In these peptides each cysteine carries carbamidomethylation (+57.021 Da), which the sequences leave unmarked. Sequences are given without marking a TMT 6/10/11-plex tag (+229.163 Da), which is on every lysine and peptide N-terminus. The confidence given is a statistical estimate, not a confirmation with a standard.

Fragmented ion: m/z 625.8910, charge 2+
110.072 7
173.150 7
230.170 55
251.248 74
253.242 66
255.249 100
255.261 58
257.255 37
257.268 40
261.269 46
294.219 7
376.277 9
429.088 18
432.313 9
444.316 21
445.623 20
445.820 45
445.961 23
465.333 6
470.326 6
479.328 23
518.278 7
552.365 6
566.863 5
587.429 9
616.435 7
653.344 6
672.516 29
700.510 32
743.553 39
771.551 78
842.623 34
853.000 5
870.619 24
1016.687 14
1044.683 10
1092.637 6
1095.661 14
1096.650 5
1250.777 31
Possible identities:
  KLAVSSST [95%]
PTMs: only the fixed ones | Calculated monoisotopic mass: 1249.7647 Da | Error: +2.2 ppm | Bonds covered: 6 of 7 | Taxon: Cyprinodon variegatus | Measured neutral mass: 1249.767 Da | Order not shown by the fragments: S7-T8
Peak annotations: 230.170 -> intact tag, 470.326 -> b5-H2O++, 479.328 -> b5++, 587.429 -> b1, 672.516 -> a2, 700.510 -> b2, 743.553 -> a3, 771.551 -> b3, 842.623 -> a4, 870.619 -> b4, 1016.687 -> a6, 1044.683 -> b6, 1250.777 -> parent

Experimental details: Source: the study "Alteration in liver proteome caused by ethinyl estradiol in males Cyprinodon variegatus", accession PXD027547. The material is from Cyprinodon variegatus. Experimental condition: run type: fraction series; material: liver; sex: male; TMT mix: 5 ethinyl estradiol 100 ng/L pools and 5 solvent control (DMSO) pools; time: 7 days exposure. Proteolytic enzyme: trypsin. Measured on LTQ Orbitrap Elite.